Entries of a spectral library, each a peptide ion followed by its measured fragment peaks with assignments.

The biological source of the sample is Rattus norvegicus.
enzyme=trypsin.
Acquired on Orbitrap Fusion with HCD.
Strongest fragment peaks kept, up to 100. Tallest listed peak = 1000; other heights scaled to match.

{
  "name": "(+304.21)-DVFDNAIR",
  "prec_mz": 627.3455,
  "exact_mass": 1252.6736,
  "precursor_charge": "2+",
  "mass": [120.081,124.112,136.076,156.077,156.113,157.108,157.133,158.092,173.496,173.501,175.119,179.170,186.087,212.103,217.082,223.181,227.103,230.077,230.170,232.177,233.180,248.194,251.176,257.159,263.103,271.104,271.177,272.172,273.119,276.167,279.134,288.203,290.146,299.172,301.114,305.214,323.225,342.214,348.257,359.240,362.171,369.176,376.252,377.145,388.288,392.247,404.283,418.298,419.258,420.241,434.257,448.183,451.320,456.256,473.283,483.746,489.278,491.315,504.771,505.272,508.342,513.310,519.310,532.341,546.289,546.789,547.251,548.279,564.403,567.310,571.284,588.310,605.289,606.291,618.339,645.425,666.378,718.350,735.378,766.464,781.405,817.421,834.447,895.448,938.490,949.472,966.485,1024.516,1075.520,1078.530,1079.530,1080.534,1092.545,1093.545,1096.555,1097.558,1098.562,1099.674,1122.546,1194.517],
  "I": [129,35,29,55,26,23,26,116,34,134,650,20,45,20,22,101,22,48,193,42,54,20,21,31,41,27,77,19,25,24,80,95,20,35,49,148,81,23,24,73,30,24,66,34,30,24,26,50,26,264,18,28,169,107,1000,23,20,21,32,37,19,40,175,21,27,34,26,26,27,50,42,48,31,43,33,21,107,19,46,20,222,23,448,127,35,37,125,45,65,33,40,69,217,331,199,312,394,32,19,26],
  "ann": ["immonium F","","","","","y1-18","","y1-17","","","y1","","int. NA","","","","","int. DN","","","","","","","int. FD","","y2-17","","","","","y2","","int. NAI","int. DNA","whole tag","","y3-17","","y3","int. VFD","","","int. FDN","","a1","","","","b1","","int. FDNA","","y4-17","y4","","","a2","","","","","b2","","","","","","","","y5-17","y5","","","prec-18^2+","","b3","y6-17","y6","","b4","y7-17","y7","b5","a6","","b6","","","","","","","","","","","","",""]
}
Reliability: high